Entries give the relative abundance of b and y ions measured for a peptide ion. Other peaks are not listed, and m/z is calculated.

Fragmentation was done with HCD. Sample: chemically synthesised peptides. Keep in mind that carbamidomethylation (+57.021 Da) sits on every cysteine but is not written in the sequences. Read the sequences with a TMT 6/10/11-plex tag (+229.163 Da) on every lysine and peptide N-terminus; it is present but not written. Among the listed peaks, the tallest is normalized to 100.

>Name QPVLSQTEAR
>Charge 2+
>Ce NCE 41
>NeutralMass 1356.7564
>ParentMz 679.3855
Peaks
175.1190: I = 28 [y1]
246.1561: I = 43 [y2]
358.2288: I = 78 [b1]
375.1987: I = 4 [y3]
455.2816: I = 7 [b2]
476.2463: I = 4 [y4]
554.3500: I = 20 [b3]
604.3049: I = 3 [y5]
667.4340: I = 19 [b4]
691.3369: I = 11 [y6]
754.4661: I = 10 [b5]
804.4210: I = 15 [y7]
882.5247: I = 5 [b6]
903.4894: I = 6 [y8]
1000.5422: I = 100 [y9]
1112.6149: I = 5 [b8]
$$$$

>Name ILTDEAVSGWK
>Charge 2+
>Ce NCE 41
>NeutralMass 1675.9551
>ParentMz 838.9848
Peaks
343.2543: I = 100 [b1]
376.2757: I = 67 [y1]
456.3383: I = 50 [b2]
557.3860: I = 16 [b3]
562.3550: I = 24 [y2]
619.3765: I = 37 [y3]
672.4130: I = 76 [b4]
706.4086: I = 62 [y4]
801.4556: I = 59 [b5]
805.4769: I = 21 [y5]
872.4927: I = 54 [b6]
876.5141: I = 15 [y6]
971.5611: I = 17 [b7]
1005.5566: I = 17 [y7]
1058.5931: I = 8 [b8]
1115.6146: I = 5 [b9]
1120.5836: I = 7 [y8]
1221.6312: I = 9 [y9]
1301.6938: I = 2 [b10]
1334.7153: I = 10 [y10]
$$$$

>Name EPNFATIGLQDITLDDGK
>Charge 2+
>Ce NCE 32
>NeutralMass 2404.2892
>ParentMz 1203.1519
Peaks
359.2128: I = 70 [b1]
376.2757: I = 8 [y1]
433.2972: I = 100 [y2]
456.2656: I = 3 [b2]
548.3242: I = 40 [y3]
570.3085: I = 9 [b3]
663.3511: I = 17 [y4]
717.3769: I = 17 [b4]
776.4351: I = 11 [y5]
788.4140: I = 24 [b5]
877.4828: I = 25 [y6]
889.4617: I = 24 [b6]
990.5669: I = 25 [y7]
1002.5458: I = 24 [b7]
1024.0491: I = 17 [y17(2+)]
1059.5673: I = 10 [b8]
1105.5939: I = 12 [y8]
1172.6512: I = 10 [b9]
1233.6525: I = 12 [y9]
1300.7098: I = 4 [b10]
1346.7365: I = 4 [y10]
1403.7579: I = 25 [y11]
1415.7368: I = 9 [b11]
1516.8420: I = 5 [y12]
1528.8209: I = 2 [b12]
1617.8896: I = 3 [y13]
1688.9268: I = 3 [y14]
$$$$

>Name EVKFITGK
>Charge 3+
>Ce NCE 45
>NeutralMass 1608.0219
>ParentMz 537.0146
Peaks
359.2128: I = 100 [b1]
376.2757: I = 44 [y1]
408.2732: I = 27 [b3(2+)]
433.2972: I = 54 [y2]
458.2812: I = 44 [b2]
481.8074: I = 33 [b4(2+)]
534.3448: I = 82 [y3]
538.3494: I = 14 [b5(2+)]
576.3813: I = 12 [y6(2+)]
588.8733: I = 7 [b6(2+)]
625.9155: I = 12 [y7(2+)]
647.4290: I = 33 [y4]
794.4974: I = 38 [y5]
815.5391: I = 9 [b3]
$$$$

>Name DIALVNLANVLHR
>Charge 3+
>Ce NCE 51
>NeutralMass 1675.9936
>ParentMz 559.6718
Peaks
175.1190: I = 33 [y1]
312.1779: I = 9 [y2]
345.1971: I = 56 [b1]
425.2619: I = 9 [y3]
458.2812: I = 54 [b2]
524.3303: I = 4 [y4]
529.3184: I = 100 [b3]
638.3733: I = 7 [y5]
642.4024: I = 44 [b4]
709.4104: I = 7 [y6]
741.4708: I = 8 [b5]
822.4944: I = 1 [y7]
855.5137: I = 4 [b6]
936.5374: I = 1 [y8]
$$$$

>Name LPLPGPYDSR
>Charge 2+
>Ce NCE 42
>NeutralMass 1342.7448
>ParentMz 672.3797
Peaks
175.1190: I = 15 [y1]
262.1510: I = 100 [y2]
319.1506: I = 2 [y5(2+)]
343.2543: I = 49 [b1]
377.1779: I = 2 [y3]
396.1878: I = 3 [y7(2+)]
440.3070: I = 13 [b2]
540.2413: I = 1 [y4]
553.3911: I = 18 [b3]
637.2940: I = 5 [y5]
694.3155: I = 6 [y6]
707.4653: I = 8 [b5]
791.3682: I = 22 [y7]
904.4523: I = 3 [y8]
1001.5051: I = 31 [y9]
1082.6084: I = 1 [b8]
$$$$

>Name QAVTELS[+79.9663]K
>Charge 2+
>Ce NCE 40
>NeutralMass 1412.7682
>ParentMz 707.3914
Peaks
358.2288: I = 97 [b1]
376.2757: I = 70 [y1]
429.2659: I = 100 [b2]
528.3343: I = 60 [b3]
629.3820: I = 24 [b4]
758.4246: I = 41 [b5]
871.5087: I = 13 [b6]
$$$$

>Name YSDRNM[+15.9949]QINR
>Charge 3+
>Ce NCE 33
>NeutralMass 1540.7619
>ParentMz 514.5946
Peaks
175.1190: I = 100 [y1]
289.1619: I = 29 [y2]
376.2004: I = 41 [b4(2+)]
393.2336: I = 14 [b1]
402.2459: I = 34 [y3]
433.2219: I = 21 [b5(2+)]
474.2456: I = 48 [y7(2+)]
480.2656: I = 9 [b2]
506.7396: I = 23 [b6(2+)]
530.3045: I = 36 [y4]
570.7689: I = 18 [b7(2+)]
575.2751: I = 7 [y9(2+)]
595.2925: I = 71 [b3]
627.3109: I = 9 [b8(2+)]
684.3324: I = 27 [b9(2+)]
791.3829: I = 7 [y6]
$$$$

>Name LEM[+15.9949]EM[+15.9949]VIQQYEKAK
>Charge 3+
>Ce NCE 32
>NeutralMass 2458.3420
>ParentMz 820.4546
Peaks
343.2543: I = 80 [b1]
376.2757: I = 85 [y1]
402.7890: I = 100 [y3(2+)]
447.3128: I = 71 [y2]
467.3103: I = 39 [y4(2+)]
472.2969: I = 90 [b2]
548.8420: I = 59 [y5(2+)]
612.8713: I = 56 [y6(2+)]
619.3323: I = 22 [b3]
676.9006: I = 80 [y7(2+)]
733.4426: I = 68 [y8(2+)]
748.3749: I = 37 [b4]
782.9768: I = 44 [y9(2+)]
804.5707: I = 44 [y3]
856.4945: I = 24 [y10(2+)]
895.4103: I = 34 [b5]
921.0158: I = 15 [y11(2+)]
933.6133: I = 73 [y4]
994.4787: I = 56 [b6]
1007.0255: I = 22 [b12(2+)]
1042.5441: I = 29 [b13(2+)]
1059.0548: I = 24 [y13(2+)]
1096.6766: I = 78 [y5]
1107.5627: I = 39 [b7]
1224.7352: I = 51 [y6]
1352.7938: I = 54 [y7]
1363.6799: I = 10 [b9]
1465.8779: I = 15 [y8]
1526.7432: I = 5 [b10]
1655.7858: I = 5 [b11]
$$$$

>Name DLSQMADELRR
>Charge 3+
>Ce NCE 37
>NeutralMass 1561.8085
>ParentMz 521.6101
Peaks
166.1137: I = 3 [y2(2+)]
175.1190: I = 79 [y1]
222.6557: I = 44 [y3(2+)]
287.1770: I = 93 [y4(2+)]
331.2201: I = 4 [y2]
344.6905: I = 8 [y5(2+)]
345.1971: I = 40 [b1]
380.2090: I = 8 [y6(2+)]
444.3041: I = 9 [y3]
445.7293: I = 9 [y7(2+)]
458.2812: I = 43 [b2]
509.7585: I = 3 [y8(2+)]
545.3132: I = 58 [b3]
553.2746: I = 12 [y9(2+)]
573.3467: I = 16 [y4]
609.8166: I = 41 [y10(2+)]
673.3718: I = 100 [b4]
688.3737: I = 10 [y5]
694.8557: I = 26 [b10(2+)]
759.4108: I = 16 [y6]
804.4123: I = 21 [b5]
875.4494: I = 5 [b6]
890.4512: I = 5 [y7]
990.4764: I = 36 [b7]
1119.5189: I = 10 [b8]
1232.6030: I = 3 [b9]
$$$$

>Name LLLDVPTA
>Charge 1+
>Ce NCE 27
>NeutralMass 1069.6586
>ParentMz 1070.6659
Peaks
288.1554: I = 5 [y3]
343.2543: I = 8 [b1]
456.3383: I = 13 [b2]
569.4224: I = 14 [b3]
684.4493: I = 84 [b4]
783.5178: I = 100 [b5]
880.5705: I = 2 [b6]
981.6182: I = 3 [b7]
$$$$

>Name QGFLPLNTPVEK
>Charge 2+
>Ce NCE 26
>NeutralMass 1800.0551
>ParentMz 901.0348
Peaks
358.2288: I = 20 [b1]
376.2757: I = 40 [y1]
415.2502: I = 6 [b2]
505.3183: I = 12 [y2]
562.3187: I = 32 [b3]
563.8371: I = 5 [y8(2+)]
620.3792: I = 2 [y9(2+)]
675.4027: I = 100 [b4]
701.4395: I = 40 [y4]
772.4555: I = 3 [b5]
802.4872: I = 13 [y5]
885.5396: I = 9 [b6]
916.5301: I = 9 [y6]
999.5825: I = 14 [b7]
1100.6301: I = 22 [b8]
1126.6670: I = 97 [y8]
1239.7510: I = 15 [y9]
1296.7513: I = 5 [b10]
1386.8195: I = 4 [y10]
1425.7939: I = 12 [b11]
1443.8409: I = 16 [y11]
$$$$